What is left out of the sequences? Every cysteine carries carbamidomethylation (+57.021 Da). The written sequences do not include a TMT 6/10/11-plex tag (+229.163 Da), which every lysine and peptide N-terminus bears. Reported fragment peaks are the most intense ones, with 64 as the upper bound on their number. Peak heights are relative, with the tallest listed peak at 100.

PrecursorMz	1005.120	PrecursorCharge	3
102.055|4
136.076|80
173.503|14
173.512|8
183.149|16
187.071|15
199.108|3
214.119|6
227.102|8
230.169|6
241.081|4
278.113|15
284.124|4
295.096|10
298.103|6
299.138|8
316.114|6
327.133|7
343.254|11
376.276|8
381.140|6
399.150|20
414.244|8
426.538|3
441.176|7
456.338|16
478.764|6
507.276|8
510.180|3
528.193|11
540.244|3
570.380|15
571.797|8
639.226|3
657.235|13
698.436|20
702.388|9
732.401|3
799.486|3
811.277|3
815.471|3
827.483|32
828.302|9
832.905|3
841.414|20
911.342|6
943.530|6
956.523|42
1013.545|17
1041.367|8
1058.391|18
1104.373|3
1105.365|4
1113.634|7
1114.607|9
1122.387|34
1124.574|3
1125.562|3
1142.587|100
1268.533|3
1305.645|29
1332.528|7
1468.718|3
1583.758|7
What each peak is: 295.096: y2, 1122.387: y10, 1332.528: y12, 343.254: b1, 456.338: b2, 570.380: b3, 698.436: b4, 827.483: b5, 956.523: b6, 1013.545: b7, 1142.587: b8, 1305.645: b9, 1468.718: b10, 1058.391: y10-CH4SO, 1104.373: y10-H2O, 1105.365: y10-NH3, 1268.533: y12-CH4SO, 1124.574: b8-H2O, 1125.562: b8-NH3, 799.486: a5, 187.071: internal-EG, 199.108: internal-PE-CO, 214.119: internal-NV, 227.102: internal-PE, 278.113: internal-YN, 284.124: internal-PEG, 298.103: internal-EEG-H2O, 299.138: internal-YY-CO, 316.114: internal-EEG, 327.133: internal-YY, 399.150: internal-PEGD, 441.176: internal-YYN, 528.193: internal-PEGDE, 540.244: internal-YYNV, 657.235: internal-PEGDEE, 102.055: imm(E), 136.076: imm(Y), 230.169: whole tag
First choice: LLNQEEGEYYNVPIPEGDEEGNM(ox)E (98%)
PTMs: oxidation on M23 | Elemental formula: C126[13C]4H194N29[15N]O50S | Calculated monoisotopic mass: 3012.3385 Da | Cleavages seen: 13 of 23 | From protein: Protein kinase C alpha type (PRKCA, P17252) | Position in protein: 277-300 | Order taken from the database: N11-V12, P13-I14, P15-N22, M23-E24

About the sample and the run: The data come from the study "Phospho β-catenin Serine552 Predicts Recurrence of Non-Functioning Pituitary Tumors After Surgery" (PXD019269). The sample originates from Homo sapiens. Recorded for this sample: material: pituitary tumour tissue; clinical group: non-functioning pituitary tumour; extract: TiO2 phosphopeptide enrichment; tmt channels: non-invasive/non-recurrent (126), invasive (127, 129), recurrent (130); fraction: bRPLC fraction 10. Proteolysis: trypsin. Tandem mass spectra were obtained on LTQ Orbitrap by means of HCD fragmentation.